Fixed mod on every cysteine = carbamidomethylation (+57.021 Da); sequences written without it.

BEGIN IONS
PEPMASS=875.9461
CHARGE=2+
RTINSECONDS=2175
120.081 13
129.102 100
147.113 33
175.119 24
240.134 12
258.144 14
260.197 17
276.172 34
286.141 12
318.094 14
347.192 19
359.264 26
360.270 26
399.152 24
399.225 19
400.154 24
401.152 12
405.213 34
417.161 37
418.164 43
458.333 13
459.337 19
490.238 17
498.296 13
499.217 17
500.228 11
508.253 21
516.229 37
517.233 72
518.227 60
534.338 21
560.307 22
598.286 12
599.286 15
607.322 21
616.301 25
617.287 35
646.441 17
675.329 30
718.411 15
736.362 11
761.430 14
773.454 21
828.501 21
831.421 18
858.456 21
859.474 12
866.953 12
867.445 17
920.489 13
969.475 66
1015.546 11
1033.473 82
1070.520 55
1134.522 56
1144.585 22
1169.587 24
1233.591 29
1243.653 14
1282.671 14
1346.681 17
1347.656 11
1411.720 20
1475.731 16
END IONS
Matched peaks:
* 175.119 = y1
* 1033.473 = y10
* 517.233 = y10++
* 1134.522 = y11
* 1233.591 = y12
* 1346.681 = y13
* 1475.731 = y14
* 276.172 = b2
* 405.213 = b3
* 718.411 = b6
* 969.475 = y10-CH4SO
* 1070.520 = y11-CH4SO
* 1169.587 = y12-CH4SO
* 1282.671 = y13-CH4SO
* 1411.720 = y14-CH4SO
* 866.953 = p-H2O++
* 867.445 = p-NH3++
* 120.081 = immonium F
Hits:
1) FKELVTPNLGGM[Oxidation]GSER	high, 90%
Elemental formula: C75H123N21O25S | Calculated mass: 1749.8720 Da | Error: +3.2 ppm | Intensity explained: 37% | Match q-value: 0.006 | Neutral mass: 1749.878 Da

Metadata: Sample details: organism: Metallosphaera javensis; material: whole cells; treatment: none (host monoculture). Enzyme: trypsin. Data were collected with HCD fragmentation on Orbitrap Exploris 480.